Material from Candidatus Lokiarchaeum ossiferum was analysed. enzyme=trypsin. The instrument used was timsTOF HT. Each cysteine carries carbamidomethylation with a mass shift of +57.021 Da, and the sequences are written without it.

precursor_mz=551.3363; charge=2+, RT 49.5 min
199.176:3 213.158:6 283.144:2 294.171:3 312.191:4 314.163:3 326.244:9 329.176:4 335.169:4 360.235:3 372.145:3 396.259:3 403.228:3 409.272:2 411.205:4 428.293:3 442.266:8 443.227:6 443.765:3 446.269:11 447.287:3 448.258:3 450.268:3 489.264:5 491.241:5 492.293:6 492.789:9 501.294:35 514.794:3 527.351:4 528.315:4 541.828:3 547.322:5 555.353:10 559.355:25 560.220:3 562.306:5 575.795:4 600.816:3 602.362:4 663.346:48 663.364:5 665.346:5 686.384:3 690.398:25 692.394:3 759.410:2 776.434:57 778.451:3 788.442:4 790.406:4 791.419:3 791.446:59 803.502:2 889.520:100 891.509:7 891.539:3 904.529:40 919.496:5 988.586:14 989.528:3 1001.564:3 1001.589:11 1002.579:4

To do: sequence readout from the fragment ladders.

For the precursor at m/z 551.3363 in charge state 2+, the neutral mass is 1100.658 Da.

y-ion ladder, read starting at the C-terminus, from H2O plus a proton (19.018):
y ion 335.169: +316.151 = maybe C(+57.02) + R; order not shown
y ion 448.258: +113.089 = L/I
y ion 562.306: +114.048 = N
y ion 663.346: +101.040 = T
y ion 776.434: +113.088 = L/I
y ion 889.520: +113.086 = L/I
y ion 988.586: +99.066 = V
Taking the last y ion from MH+ leaves 113.08 = L/I

b ions, from the N-terminus, starting at a proton (1.007):
b2 213.158: +212.151 = maybe L/I + V; order not shown
b3 326.244: +113.086 = L/I

From these steps alone: LVLLTNL<316.151>. Each L may be isoleucine.

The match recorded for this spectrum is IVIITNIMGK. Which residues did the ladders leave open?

MGK weighs 316.157, for the gap of 316.151.
The whole peptide comes to 1100.663 Da, against 1100.658 measured.

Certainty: 99%
Interpreted peaks:
- y3, 335.169
- y4, 448.258
- y5, 562.306
- y6, 663.346
- y7, 776.434
- y8, 889.520
- y9, 988.586
- b2, 213.158
- b3, 326.244
- y7-NH3, 759.410
- internal-IITN, 442.266
Probably co-isolated: VPLTMLISAR (2+, m/z 550.83): y4 446.269, y5 559.355, y6 690.398, y7 791.446, y8 904.529